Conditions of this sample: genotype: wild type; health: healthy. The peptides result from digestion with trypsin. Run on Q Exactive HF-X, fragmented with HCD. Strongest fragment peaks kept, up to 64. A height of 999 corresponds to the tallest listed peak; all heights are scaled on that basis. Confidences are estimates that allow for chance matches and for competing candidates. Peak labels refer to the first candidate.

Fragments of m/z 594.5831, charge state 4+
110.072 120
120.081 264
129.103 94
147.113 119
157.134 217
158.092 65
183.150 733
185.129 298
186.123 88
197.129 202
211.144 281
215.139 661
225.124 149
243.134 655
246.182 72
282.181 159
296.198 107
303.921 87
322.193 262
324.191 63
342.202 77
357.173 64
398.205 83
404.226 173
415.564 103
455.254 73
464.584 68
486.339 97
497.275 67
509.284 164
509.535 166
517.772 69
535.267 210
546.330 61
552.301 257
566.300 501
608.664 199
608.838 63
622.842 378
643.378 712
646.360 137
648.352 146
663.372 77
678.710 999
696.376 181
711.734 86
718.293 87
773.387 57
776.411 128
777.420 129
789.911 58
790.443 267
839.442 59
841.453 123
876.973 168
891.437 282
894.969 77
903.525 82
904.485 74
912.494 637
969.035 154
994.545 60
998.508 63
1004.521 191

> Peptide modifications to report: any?
No, there is none to report.

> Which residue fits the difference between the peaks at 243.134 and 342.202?
The distance between the peaks is 99.068, which fits the residue mass of valine (V), 99.068.

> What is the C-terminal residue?
Residue: lysine (K).

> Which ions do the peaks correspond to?
* 147.113 = y1
* 246.182 = y2
* 546.330 = y5
* 643.378 = y6
* 322.193 = y6(2+)
* 790.443 = y7
* 903.525 = y8
* 663.372 = y11(2+)
* 777.420 = y13(2+)
* 841.453 = y14(2+)
* 876.973 = y15(2+)
* 912.494 = y16(2+)
* 608.664 = y16(3+)
* 969.035 = y17(2+)
* 646.360 = y17(3+)
* 678.710 = y18(3+)
* 509.284 = y18(4+)
* 711.734 = y19(3+)
* 243.134 = b2
* 342.202 = b3
* 129.103 = y1-H2O
* 225.124 = b2-H2O
* 324.191 = b3-H2O
* 215.139 = a2
* 183.150 = PI-CO internal
* 197.129 = VP internal
* 211.144 = PI internal
* 282.181 = PIA internal
* 398.205 = PTAQ internal
* 497.275 = PTAQV internal
* 110.072 = H immonium
* 120.081 = F immonium
* 509.535 = y18(4+) iso1

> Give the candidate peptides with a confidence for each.
ELVPIAAQLDREHLFPTAQVK 0.99
Probable co-eluting peptide: ALLDQLMGTAR, 2+, precursor 594.83. Ions: b2 185.129, y4 404.226, y5 535.267, y6 648.352, y7 776.411, y8 891.437, y9 1004.521